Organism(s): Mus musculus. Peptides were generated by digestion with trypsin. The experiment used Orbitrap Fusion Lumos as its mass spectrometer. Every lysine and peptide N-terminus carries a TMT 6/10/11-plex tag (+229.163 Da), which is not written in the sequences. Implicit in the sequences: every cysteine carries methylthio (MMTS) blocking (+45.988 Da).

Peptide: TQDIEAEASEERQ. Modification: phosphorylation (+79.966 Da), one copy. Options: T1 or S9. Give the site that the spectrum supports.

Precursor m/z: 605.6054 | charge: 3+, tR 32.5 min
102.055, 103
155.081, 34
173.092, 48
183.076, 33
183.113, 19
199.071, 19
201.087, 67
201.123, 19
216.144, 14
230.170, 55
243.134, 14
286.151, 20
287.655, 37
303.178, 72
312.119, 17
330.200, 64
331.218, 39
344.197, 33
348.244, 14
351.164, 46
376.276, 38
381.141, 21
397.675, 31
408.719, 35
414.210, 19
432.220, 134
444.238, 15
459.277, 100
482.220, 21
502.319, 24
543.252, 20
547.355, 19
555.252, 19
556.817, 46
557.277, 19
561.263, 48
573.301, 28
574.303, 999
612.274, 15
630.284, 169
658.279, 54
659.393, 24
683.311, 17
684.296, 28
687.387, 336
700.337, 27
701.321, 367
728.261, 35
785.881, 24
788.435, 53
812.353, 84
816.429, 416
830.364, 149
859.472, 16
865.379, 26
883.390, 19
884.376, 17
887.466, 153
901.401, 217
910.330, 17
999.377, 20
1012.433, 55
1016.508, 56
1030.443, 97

Ion evidence (b3 at 574.303, b4 at 687.387 and b5 at 816.429) fits S9, not T1. TQDIEAEAS[Phospho]EERQ, with S9 as the site.

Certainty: 99%
Matched peaks: 102.06 imm E, 173.09 int(EA-CO), 183.08 int(EA-H2O), 201.09 int(EA), 230.17 cleaved tag, 243.13 int(IE), 286.15 y2-NH3, 303.18 y2, 331.22 b1, 351.16 y6-H3PO4(2+), 414.21 y3-H2O, 432.22 y3, 459.28 b2, 543.25 y4-H2O, 557.28 b3-NH3, 561.26 y4, 574.30 b3, 630.28 y5-H3PO4, 659.39 a4, 687.39 b4, 701.32 y6-H3PO4, 728.26 y5, 785.88 b12-H3PO4(2+), 788.44 a5, 816.43 b5, 830.36 y7-H3PO4, 859.47 a6, 887.47 b6, 901.40 y8-H3PO4, 910.33 y7-H2O, 999.38 y8, 1016.51 b7, 1030.44 y9-H3PO4